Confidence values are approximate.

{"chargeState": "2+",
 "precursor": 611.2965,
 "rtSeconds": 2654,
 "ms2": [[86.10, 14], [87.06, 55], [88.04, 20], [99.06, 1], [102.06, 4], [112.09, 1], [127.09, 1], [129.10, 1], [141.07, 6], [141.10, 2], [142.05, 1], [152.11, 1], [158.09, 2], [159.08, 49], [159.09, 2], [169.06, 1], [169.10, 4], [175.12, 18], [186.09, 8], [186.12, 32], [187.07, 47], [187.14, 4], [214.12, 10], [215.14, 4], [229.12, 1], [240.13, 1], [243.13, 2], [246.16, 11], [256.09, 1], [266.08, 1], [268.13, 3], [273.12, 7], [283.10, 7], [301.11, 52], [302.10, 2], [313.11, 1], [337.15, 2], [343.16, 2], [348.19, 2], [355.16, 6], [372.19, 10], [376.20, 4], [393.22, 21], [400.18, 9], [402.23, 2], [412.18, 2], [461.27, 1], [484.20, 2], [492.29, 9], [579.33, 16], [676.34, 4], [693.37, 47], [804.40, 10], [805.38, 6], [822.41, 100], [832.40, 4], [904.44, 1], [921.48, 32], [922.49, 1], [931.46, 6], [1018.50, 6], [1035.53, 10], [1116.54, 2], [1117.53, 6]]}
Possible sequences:
1. DANVENSVFAR [0.99]
Chemical formula: C51H80N16O19
Monoisotopic mass: 1220.5786 Da
Error: -0.1 ppm
Share of listed intensity explained: 87%
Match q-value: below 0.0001
Observed mass: 1220.578 Da
Ions assigned:
ion	m/z
y1 +R	175.12
y2 +A	246.16
y3 +F	393.22
y4 +V	492.29
y5 +S	579.33
y6 +N	693.37
y7 +E	822.41
y8 +V	921.48
y9 +N	1035.53
b2 +DA	187.07
b3 +N	301.11
b4 +V	400.18
y1-NH3	158.09
y3-NH3	376.20
y6-NH3	676.34
y7-H2O	804.40
y7-NH3	805.38
y9-NH3	1018.50
b2-H2O	169.06
b3-H2O	283.10
a1	88.04
a2	159.08
a3	273.12
a4	372.19
int. AN	186.09
int. NV-CO	186.12
int. NV	214.12
int. VE	229.12
int. NVE	343.16
Imm-N	87.06
Imm-E	102.06
Imm-R-NH3	112.09

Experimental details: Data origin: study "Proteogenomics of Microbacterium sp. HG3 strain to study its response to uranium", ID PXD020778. Taxon: Microbacterium sp. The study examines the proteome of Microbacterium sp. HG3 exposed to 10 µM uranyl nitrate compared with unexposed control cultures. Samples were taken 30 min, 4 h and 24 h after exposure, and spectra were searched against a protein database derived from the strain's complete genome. The sample: strain: HG3. Protein digestion was performed with trypsin. The instrument in this experiment was Q Exactive HF.